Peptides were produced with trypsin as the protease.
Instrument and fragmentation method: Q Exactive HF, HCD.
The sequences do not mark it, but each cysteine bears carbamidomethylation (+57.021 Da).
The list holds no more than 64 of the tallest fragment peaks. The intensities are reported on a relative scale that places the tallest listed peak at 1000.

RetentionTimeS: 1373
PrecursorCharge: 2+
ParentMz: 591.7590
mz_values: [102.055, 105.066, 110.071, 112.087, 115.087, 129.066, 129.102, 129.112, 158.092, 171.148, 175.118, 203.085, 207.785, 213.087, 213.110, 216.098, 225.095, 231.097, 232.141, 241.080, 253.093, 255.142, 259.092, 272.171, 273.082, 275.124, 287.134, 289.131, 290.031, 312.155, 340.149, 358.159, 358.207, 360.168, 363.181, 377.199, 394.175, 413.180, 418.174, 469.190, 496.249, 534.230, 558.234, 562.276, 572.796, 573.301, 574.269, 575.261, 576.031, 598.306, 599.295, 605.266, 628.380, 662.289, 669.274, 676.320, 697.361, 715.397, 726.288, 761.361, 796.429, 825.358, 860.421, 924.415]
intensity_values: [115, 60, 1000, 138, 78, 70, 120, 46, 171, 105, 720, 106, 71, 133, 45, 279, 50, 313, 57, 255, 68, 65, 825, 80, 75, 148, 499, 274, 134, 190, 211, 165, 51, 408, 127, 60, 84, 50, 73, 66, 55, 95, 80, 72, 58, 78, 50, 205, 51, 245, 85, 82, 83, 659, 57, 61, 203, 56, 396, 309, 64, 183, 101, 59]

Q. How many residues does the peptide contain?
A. Residues: 10.

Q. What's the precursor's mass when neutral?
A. It comes to 1181.503 Da, via (m/z − 1.00728) × 2.

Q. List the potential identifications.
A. EEVVGAEM(+15.99)M(+15.99)R
Posterior probability: 0.99

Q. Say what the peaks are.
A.
175.118 y1+ +R
469.190 y3+ +M(+15.99)M(+15.99)
669.274 y5+ +AE
726.288 y6+ +G
825.358 y7+ +V
413.180 y7++
924.415 y8+ +V
259.092 b2+ +EE
358.159 b3+ +V
158.092 y1-NH3+
534.230 y4-CH4SO+
605.266 y5-CH4SO+
662.289 y6-CH4SO+
761.361 y7-CH4SO+
860.421 y8-CH4SO+
241.080 b2-H2O+
340.149 b3-H2O+
102.055 a1+
231.097 a2+
112.087 imm. R-NH3
129.112 imm. R

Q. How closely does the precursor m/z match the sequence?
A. The m/z should be 591.7601 in theory, so the error is -1.9 ppm.